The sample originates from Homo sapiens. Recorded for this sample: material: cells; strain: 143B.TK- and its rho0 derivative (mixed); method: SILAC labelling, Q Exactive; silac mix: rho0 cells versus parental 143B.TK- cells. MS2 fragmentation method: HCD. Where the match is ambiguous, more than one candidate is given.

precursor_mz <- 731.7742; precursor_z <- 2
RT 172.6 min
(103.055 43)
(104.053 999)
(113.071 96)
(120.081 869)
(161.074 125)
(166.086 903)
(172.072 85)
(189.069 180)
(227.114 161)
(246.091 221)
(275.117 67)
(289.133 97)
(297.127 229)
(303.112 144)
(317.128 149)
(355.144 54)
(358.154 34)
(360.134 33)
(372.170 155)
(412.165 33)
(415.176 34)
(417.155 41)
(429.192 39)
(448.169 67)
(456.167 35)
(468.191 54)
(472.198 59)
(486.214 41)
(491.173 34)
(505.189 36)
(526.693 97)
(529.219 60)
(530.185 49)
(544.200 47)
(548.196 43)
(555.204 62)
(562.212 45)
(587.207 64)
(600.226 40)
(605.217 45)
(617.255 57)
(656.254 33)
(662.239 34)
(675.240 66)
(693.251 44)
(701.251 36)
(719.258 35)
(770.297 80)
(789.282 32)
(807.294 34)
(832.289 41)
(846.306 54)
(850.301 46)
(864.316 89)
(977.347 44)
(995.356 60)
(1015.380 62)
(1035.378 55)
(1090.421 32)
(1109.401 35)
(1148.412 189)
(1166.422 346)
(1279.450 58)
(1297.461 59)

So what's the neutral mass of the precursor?
Computed: 1461.534 Da. Method: (m/z − 1.00728) × 2.

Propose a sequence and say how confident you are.
GMGAMGGMGGGMGGGMF (confidence 99%)

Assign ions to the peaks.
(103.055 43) unassigned
(104.053 999) imm M
(113.071 96) unassigned
(120.081 869) imm F
(161.074 125) a2
(166.086 903) y1
(172.072 85) GGG internal
(189.069 180) b2
(227.114 161) unassigned
(246.091 221) b3
(275.117 67) unassigned
(289.133 97) a4
(297.127 229) y2
(303.112 144) GGMG internal
(317.128 149) b4
(355.144 54) unassigned
(358.154 34) unassigned
(360.134 33) unassigned
(372.170 155) unassigned
(412.165 33) unassigned
(415.176 34) unassigned
(417.155 41) unassigned
(429.192 39) unassigned
(448.169 67) b5
(456.167 35) unassigned
(468.191 54) y5
(472.198 59) unassigned
(486.214 41) unassigned
(491.173 34) unassigned
(505.189 36) b6
(526.693 97) unassigned
(529.219 60) unassigned
(530.185 49) unassigned
(544.200 47) b7-H2O
(548.196 43) unassigned
(555.204 62) unassigned
(562.212 45) b7
(587.207 64) unassigned
(600.226 40) unassigned
(605.217 45) unassigned
(617.255 57) unassigned
(656.254 33) y7
(662.239 34) unassigned
(675.240 66) b8-H2O
(693.251 44) b8
(701.251 36) unassigned
(719.258 35) unassigned
(770.297 80) y9
(789.282 32) b10-H2O
(807.294 34) b10
(832.289 41) unassigned
(846.306 54) b11-H2O
(850.301 46) unassigned
(864.316 89) b11
(977.347 44) b12-H2O
(995.356 60) b12
(1015.380 62) y12
(1035.378 55) unassigned
(1090.421 32) unassigned
(1109.401 35) b14
(1148.412 189) b15-H2O
(1166.422 346) b15
(1279.450 58) b16-H2O
(1297.461 59) b16

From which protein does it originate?
60 kDa heat shock protein, mitochondrial (HSPD1, P10809), residues 557 to 573.

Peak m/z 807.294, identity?
The peak at m/z 807.294 belongs to b10, i.e. the first 10 residues (GMGAMGGMGG), charge 1+.